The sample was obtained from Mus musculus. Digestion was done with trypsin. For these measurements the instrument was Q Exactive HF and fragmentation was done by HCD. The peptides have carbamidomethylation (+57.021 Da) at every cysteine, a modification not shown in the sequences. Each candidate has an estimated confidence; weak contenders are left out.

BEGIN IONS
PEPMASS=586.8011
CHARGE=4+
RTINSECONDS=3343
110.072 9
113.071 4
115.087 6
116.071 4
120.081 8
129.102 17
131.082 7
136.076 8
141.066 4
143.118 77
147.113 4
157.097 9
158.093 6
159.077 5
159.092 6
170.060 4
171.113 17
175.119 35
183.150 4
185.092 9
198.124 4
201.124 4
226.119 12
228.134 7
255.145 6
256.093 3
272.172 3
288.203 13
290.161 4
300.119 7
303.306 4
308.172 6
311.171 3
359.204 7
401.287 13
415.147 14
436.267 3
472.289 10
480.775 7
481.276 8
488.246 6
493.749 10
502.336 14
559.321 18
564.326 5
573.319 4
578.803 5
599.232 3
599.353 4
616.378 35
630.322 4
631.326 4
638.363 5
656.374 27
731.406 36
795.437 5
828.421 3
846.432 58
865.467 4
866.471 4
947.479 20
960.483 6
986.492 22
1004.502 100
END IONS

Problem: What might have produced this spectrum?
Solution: GLHKQPGFPQPSPSDDPSLSPR
Certainty: confident, 99%

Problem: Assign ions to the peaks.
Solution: imm H = 110.072; imm F = 120.081; a_2 = 143.118; y_1-NH3 = 158.093; b_2 = 171.113; y_1 = 175.119; y_4-NH3++ = 228.134; y_2-NH3 = 255.145; y_2 = 272.172; b_3-H2O = 290.161; internal-PSD = 300.119; b_3 = 308.172; y_3 = 359.204; internal-PSDD = 415.147; b_4 = 436.267; y_4 = 472.289; y_5 = 559.321; b_5 = 564.326; internal-PSPSDD = 599.232; y_6-H2O = 638.363; y_6 = 656.374; b_8 = 865.467; b_8 M+1 = 866.471

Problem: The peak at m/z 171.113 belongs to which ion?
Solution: The signal at m/z 171.113 is annotated b_2: the first 2 residues (GL), charge 1+.

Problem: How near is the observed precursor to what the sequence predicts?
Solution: The m/z should be 586.7975 in theory, so the error is +6.2 ppm.